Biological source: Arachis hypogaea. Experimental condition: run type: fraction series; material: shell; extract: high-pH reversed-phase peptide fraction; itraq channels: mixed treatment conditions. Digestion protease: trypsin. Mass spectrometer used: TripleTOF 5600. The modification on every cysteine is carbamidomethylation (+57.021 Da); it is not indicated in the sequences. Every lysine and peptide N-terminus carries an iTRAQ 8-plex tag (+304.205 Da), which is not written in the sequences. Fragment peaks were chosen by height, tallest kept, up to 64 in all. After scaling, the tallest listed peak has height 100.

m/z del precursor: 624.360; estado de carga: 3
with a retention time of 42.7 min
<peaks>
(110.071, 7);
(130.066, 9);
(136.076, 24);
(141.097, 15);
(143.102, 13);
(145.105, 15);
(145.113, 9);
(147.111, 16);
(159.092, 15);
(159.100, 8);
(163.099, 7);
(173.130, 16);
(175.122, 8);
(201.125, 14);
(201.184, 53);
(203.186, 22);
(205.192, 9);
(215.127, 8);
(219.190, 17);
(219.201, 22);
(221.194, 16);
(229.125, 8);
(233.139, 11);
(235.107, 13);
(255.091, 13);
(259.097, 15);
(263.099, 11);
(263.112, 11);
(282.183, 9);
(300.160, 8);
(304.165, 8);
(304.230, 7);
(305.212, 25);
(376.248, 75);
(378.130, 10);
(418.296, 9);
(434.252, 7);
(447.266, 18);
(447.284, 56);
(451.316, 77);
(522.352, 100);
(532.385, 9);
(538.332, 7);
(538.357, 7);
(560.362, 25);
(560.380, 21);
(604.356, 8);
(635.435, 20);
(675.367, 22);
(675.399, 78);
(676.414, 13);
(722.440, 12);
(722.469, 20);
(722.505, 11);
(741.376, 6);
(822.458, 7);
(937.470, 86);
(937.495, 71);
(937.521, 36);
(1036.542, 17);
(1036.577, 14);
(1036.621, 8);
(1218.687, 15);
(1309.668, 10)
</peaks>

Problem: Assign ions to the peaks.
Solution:
451.32 → y1
522.35 → y2
635.44 → y3
722.47 → y4
376.25 → b1
447.28 → b2
675.40 → b4
822.46 → b5
937.50 → b6
235.11 → internal DF-CO
263.10 → internal DF
378.13 → internal DFD
305.21 → cleaved tag

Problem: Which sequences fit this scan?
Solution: AALDFDVLSIAK
Posterior probability: 0.99